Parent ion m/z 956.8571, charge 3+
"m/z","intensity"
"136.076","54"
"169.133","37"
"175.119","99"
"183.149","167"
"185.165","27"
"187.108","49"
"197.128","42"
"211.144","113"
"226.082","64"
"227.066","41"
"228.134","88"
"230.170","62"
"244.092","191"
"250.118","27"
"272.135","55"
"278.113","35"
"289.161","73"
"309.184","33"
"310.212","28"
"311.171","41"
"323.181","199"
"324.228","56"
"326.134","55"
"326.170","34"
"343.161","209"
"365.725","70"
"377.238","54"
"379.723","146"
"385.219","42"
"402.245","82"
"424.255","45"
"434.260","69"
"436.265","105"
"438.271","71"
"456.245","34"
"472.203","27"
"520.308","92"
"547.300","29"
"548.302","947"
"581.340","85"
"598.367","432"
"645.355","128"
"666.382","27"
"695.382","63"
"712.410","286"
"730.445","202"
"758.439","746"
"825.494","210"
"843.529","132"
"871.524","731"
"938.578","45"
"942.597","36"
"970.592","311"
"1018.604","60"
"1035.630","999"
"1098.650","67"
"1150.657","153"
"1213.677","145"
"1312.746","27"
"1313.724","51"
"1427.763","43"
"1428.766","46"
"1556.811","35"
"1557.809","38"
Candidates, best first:
1. [TMT6plex]-FGNPLLVQDVENYDPILNPVLNR | secure
Mods: a TMT 6/10/11-plex tag on the N-terminus; Molecular formula: C128[13C]4H207N32[15N]O38; Calculated mass: 2867.5384 Da; Precursor mass error: +3.8 ppm; Matched intensity: 91%; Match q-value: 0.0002; Species: Drosophila melanogaster; Measured neutral mass: 2867.549 Da; Order taken from the database: P19-V20
Ion assignments: y1 175.119; y2 289.161; y3 402.245; y5 598.367; y6 712.410; y7 825.494; y8 938.578; y9 1035.630; y10 1150.657; y11 1313.724; y12 1427.763; y13 1556.811; b1 377.238; b2 434.260; b3 548.302; b4 645.355; b5 758.439; b6 871.524; b7 970.592; b8 1098.650; b9 1213.677; b10 1312.746; y2-NH3 272.135; y3-NH3 385.219; y5-NH3 581.340; y6-NH3 695.382; y9-NH3 1018.604; a3 520.308; a5 730.445; a6 843.529; a7 942.597; internal PV-CO 169.133; internal PL-CO 183.149; internal PV 197.128; internal PL 211.144; internal VQ 228.134; internal QD 244.092; internal NY-CO 250.118; internal NY 278.113; internal PVL 310.212; internal NPV 311.171; internal PLL 324.228; internal DPI 326.170; internal VQD 343.161; internal LNPV 424.255; internal NPLL 438.271; internal LVQD 456.245; internal QDVE 472.203; internal PLLVQD 666.382; Imm-Y 136.076; intact tag 230.170; y12+i 1428.766; y13+i 1557.809

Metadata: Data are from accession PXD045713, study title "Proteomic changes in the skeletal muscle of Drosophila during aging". Source organism: Drosophila melanogaster. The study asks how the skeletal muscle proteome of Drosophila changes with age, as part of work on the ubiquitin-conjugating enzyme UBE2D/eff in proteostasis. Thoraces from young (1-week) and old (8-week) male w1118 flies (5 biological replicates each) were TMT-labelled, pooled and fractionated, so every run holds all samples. Experimental condition: run type: fraction series; strain: w1118; material: thorax (skeletal muscle), male; mixed conditions: age 1 week and 8 weeks; fraction: 1. Protease for the digest: trypsin. Mass spectrometer Orbitrap Fusion, fragmentation HCD.